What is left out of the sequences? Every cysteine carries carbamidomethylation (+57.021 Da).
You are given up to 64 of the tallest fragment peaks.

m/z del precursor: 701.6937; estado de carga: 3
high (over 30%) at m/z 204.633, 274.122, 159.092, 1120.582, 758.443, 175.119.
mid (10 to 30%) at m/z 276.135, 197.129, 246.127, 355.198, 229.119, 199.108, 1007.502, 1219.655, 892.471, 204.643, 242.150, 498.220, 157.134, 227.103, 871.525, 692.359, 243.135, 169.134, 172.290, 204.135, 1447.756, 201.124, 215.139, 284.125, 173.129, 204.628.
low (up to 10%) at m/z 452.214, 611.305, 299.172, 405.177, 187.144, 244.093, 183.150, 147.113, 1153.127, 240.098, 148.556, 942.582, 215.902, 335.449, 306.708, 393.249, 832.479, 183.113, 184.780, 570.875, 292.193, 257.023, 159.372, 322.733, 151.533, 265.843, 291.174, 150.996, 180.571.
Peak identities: 147.11 (y1 +K), 692.36 (y7), 892.47 (y9 +SL), 1007.50 (y10 +D), 1120.58 (y11 +L), 1219.66 (y12 +V), 1447.76 (y14 +DI), 274.12 (b2 +IC), 246.13 (a2), 284.13 (internal-PEG), 498.22 (internal-PEGVD), 611.31 (internal-PEGVDI)
Peptide call: ICPEGVDIVLDSLGGSDTKK - fairly high
Mods: only the fixed ones
Elemental formula: C89H151N23O33S
Mass error: +1.3 ppm
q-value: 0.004
Order not fixed by the main ion series: I1-C2, P3-V6, D7-I8, S12-L13, G14-K19

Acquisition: Proteolytic enzyme: trypsin. Measurements were performed with Q Exactive as the instrument.